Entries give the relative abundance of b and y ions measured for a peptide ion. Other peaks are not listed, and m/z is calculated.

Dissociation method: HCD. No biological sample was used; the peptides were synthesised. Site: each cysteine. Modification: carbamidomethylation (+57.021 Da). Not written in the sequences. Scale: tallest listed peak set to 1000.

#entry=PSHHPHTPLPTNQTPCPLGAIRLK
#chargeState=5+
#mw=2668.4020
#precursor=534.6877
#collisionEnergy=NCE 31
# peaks
562.8340|1000 <y10²⁺>
502.7567|920 <b9²⁺>
867.5775|617 <y8>
657.4406|475 <y6>
613.3579|311 <y11²⁺>
434.2924|245 <y8²⁺>
375.5585|228 <y10³⁺>
658.8284|171 <b12²⁺>
514.3077|161 <y9²⁺>
147.1128|152 <y1>
459.2099|148 <b4>
601.8069|128 <b11²⁺>
722.8577|108 <b13²⁺>
397.6883|105 <b7²⁺>
185.0921|99 <b2>
439.5547|97 <b12³⁺>
714.3497|86 <b20³⁺>
482.2408|84 <b13³⁺>
770.5247|81 <y7>
1004.5061|66 <b9>
734.4086|65 <y13²⁺>
515.9234|63 <b14³⁺>
794.3693|62 <b7>
446.2146|60 <b8²⁺>
529.3820|60 <y4>
260.1969|56 <y2>
322.1510|50 <b3>
1124.6609|47 <y10>
409.2410|46 <y11³⁺>
693.3216|46 <b6>
551.2831|44 <b10²⁺>
600.4191|43 <y5>
347.1644|36 <b6²⁺>
385.7660|30 <y7²⁺>
416.2980|30 <y3>
$$$$

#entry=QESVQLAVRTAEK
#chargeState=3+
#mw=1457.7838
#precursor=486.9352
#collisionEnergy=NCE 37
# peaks
774.4468|1000 <y7>
887.5309|516 <y8>
147.1128|450 <y1>
703.4097|335 <y6>
444.2691|286 <y8²⁺>
387.7271|280 <y7²⁺>
1015.5895|230 <y9>
508.2984|191 <y9²⁺>
604.3413|191 <y5>
601.3486|149 <y11²⁺>
557.8326|101 <y10²⁺>
656.8464|89 <b12²⁺>
258.1085|72 <b2>
448.2402|71 <y4>
276.1554|67 <y2>
352.2085|41 <y6²⁺>
347.1925|32 <y3>
444.2089|26 <b4>
$$$$

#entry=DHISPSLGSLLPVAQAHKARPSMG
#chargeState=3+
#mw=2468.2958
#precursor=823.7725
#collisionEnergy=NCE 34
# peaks
253.0931|1000 <b2>
366.1772|390 <b3>
1349.7107|345 <y13>
675.3589|178 <y13²⁺>
453.2092|143 <b4>
883.4567|107 <y8>
618.3028|87 <y6>
746.3978|84 <y7>
954.4938|82 <y9>
1153.5895|77 <y11>
1009.0542|74 <y20²⁺>
442.2320|70 <y8²⁺>
1082.5524|62 <y10>
1052.5702|55 <y21²⁺>
731.9010|46 <y14²⁺>
1007.5156|45 <b10>
577.2984|44 <y11²⁺>
894.4316|40 <b9>
391.1646|34 <y4>
547.2657|32 <y5>
637.2940|32 <b6>
860.4698|30 <y17²⁺>
1462.7947|26 <y14>
960.5278|26 <y19²⁺>
1252.6580|23 <y12>
1120.5997|23 <b11>
807.3995|21 <b8>
404.2034|20 <b8²⁺>
504.2614|20 <b10²⁺>
750.3781|17 <b7>
788.4431|17 <y15²⁺>
1575.8788|15 <y15>
831.9590|14 <y16²⁺>
207.0798|12 <y2>
$$$$

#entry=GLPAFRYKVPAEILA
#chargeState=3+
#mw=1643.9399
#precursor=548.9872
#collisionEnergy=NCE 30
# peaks
203.1390|1000 <y2>
665.3693|808 <b12²⁺>
721.9114|796 <b13²⁺>
171.1128|387 <b2>
737.9245|382 <y13²⁺>
1032.5989|193 <b9>
642.3722|105 <b6>
268.1656|104 <b3>
516.3028|70 <y5>
516.8031|62 <b9²⁺>
613.3555|61 <y6>
339.2027|60 <b4>
933.5305|57 <b8>
805.4355|55 <b7>
778.4534|46 <b14²⁺>
600.8480|43 <b11²⁺>
486.2711|26 <b5>
316.2231|21 <y3>
689.3981|18 <y12²⁺>
565.3295|15 <b10²⁺>
1329.7313|12 <b12>
502.2948|11 <y9²⁺>
467.2689|7 <b8²⁺>
653.8795|7 <y11²⁺>
1200.6888|6 <b11>
445.2657|5 <y4>
$$$$

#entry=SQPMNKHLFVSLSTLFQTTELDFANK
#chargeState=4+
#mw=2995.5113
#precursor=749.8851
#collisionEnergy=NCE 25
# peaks
216.0979|1000 <b2>
842.4480|961 <b15²⁺>
1038.5103|928 <y9>
836.4149|926 <y7>
707.3723|893 <y6>
937.4625|848 <y8>
594.2882|592 <y5>
785.9059|572 <b14²⁺>
915.9822|550 <b16²⁺>
261.1557|516 <y2>
687.3593|393 <b18³⁺>
479.2613|349 <y4>
332.1928|335 <y3>
147.1128|291 <y1>
1166.5688|270 <y10>
691.8661|218 <b12²⁺>
469.2349|213 <y8²⁺>
907.9622|208 <y16²⁺>
519.7587|188 <y9²⁺>
583.7880|173 <y10²⁺>
980.0115|153 <b17²⁺>
591.8080|141 <b10²⁺>
764.3881|127 <y13²⁺>
542.2739|92 <b9²⁺>
561.9678|81 <b15³⁺>
$$$$

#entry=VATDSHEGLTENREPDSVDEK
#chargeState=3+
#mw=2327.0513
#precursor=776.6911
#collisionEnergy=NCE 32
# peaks
276.1554|1000 <y2>
147.1128|815 <y1>
794.8761|726 <y14²⁺>
1026.9589|597 <b19²⁺>
876.3952|515 <b16²⁺>
971.4429|496 <y17²⁺>
1028.9563|464 <y18²⁺>
859.3974|433 <y15²⁺>
272.1605|417 <b3>
577.2828|354 <y5>
770.3553|353 <b14²⁺>
391.1823|350 <y3>
594.7782|278 <y10²⁺>
789.3625|276 <y7>
1091.4802|271 <b20²⁺>
740.3210|250 <b7>
490.2508|241 <y4>
611.2784|199 <b6>
387.1874|196 <b4>
$$$$

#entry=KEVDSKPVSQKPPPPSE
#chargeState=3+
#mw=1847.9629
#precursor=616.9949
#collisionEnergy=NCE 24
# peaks
860.9412|1000 <y16²⁺>
796.4199|688 <y15²⁺>
689.3723|391 <y13²⁺>
623.3035|326 <y6>
581.8088|326 <y11²⁺>
442.2478|318 <b8²⁺>
613.8406|293 <b11²⁺>
759.4197|281 <b14²⁺>
332.1452|233 <y3>
966.4891|211 <y9>
472.2402|210 <b4>
746.8857|204 <y14²⁺>
687.3672|180 <b6>
148.0604|121 <y1>
429.1980|117 <y4>
751.3985|112 <y7>
710.8934|96 <b13²⁺>
1162.6102|79 <y11>
559.2722|77 <b5>
485.7638|68 <b9²⁺>
549.7931|64 <b10²⁺>
533.2824|62 <y10²⁺>
807.9461|56 <b15²⁺>
357.2133|55 <b3>
1065.5575|53 <y10>
392.7136|52 <b7²⁺>
$$$$

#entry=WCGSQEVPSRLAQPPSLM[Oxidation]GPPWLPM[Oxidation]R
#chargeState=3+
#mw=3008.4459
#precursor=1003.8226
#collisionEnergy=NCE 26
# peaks
755.8809|1000 <y13²⁺>
1082.0637|449 <y19²⁺>
1499.7059|386 <b13>
1332.1753|269 <y24²⁺>
419.2071|223 <y3>
347.1172|166 <b2>
750.3566|163 <b13²⁺>
969.4975|145 <y8>
1131.5979|131 <y20²⁺>
847.3403|113 <b7>
456.7416|110 <y7²⁺>
912.4760|92 <y7>
1510.7545|89 <y13>
1413.7018|85 <y12>
1196.1193|79 <y21²⁺>
175.1190|75 <y1>
1303.6646|73 <y23²⁺>
1260.1486|62 <y22²⁺>
1371.6473|60 <b12>
532.2912|59 <y4>
1116.5328|57 <y9>
686.3273|54 <b12²⁺>
748.2719|52 <b6>
798.8830|51 <b14²⁺>
815.4233|49 <y6>
947.4674|48 <b17²⁺>
619.2293|35 <b5>
$$$$

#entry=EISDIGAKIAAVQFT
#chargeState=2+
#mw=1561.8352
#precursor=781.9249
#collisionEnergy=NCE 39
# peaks
267.1339|1000 <y2>
445.1929|793 <b4>
243.1339|771 <b2>
120.0655|717 <y1>
927.5146|210 <b9>
686.3356|158 <b7>
998.5517|136 <b10>
558.2770|135 <b5>
1069.5887|133 <b11>
330.1660|93 <b3>
615.2985|86 <b6>
814.4305|75 <b8>
395.1925|67 <y3>
494.2609|50 <y4>
1168.6572|47 <b12>
1005.5728|21 <y10>
877.5142|20 <y8>
1296.7158|17 <b13>
$$$$